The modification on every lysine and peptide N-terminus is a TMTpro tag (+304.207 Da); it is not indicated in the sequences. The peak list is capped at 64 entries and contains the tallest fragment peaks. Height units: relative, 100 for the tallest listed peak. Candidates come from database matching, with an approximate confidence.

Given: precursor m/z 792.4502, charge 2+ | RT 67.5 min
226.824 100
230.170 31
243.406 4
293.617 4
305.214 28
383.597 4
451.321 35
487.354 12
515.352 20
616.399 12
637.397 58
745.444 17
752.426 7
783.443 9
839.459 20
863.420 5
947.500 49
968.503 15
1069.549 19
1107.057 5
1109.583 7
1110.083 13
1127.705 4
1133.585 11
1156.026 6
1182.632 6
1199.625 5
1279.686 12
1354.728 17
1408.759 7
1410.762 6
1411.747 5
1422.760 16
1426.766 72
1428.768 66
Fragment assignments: y2 637.397; b6 947.500; y1 451.321; intact tag 305.214; y4 839.459; b2 515.352; y6 1069.549; b4 745.444; y5 968.503; a2 487.354; b3 616.399; b7 1133.585; prec-H2O++ 783.443; y3 752.426; y7 1182.632
Proposed peptide: PLTESDWK - secure, 99%
PTMs: only the fixed ones
Calculated mass: 1582.8852 Da
Precursor error: +0.4 ppm
Cleavages seen: 7 of 7
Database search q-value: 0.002

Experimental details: Protease for the digest: trypsin. What were the spectra measured on? Orbitrap Fusion Lumos.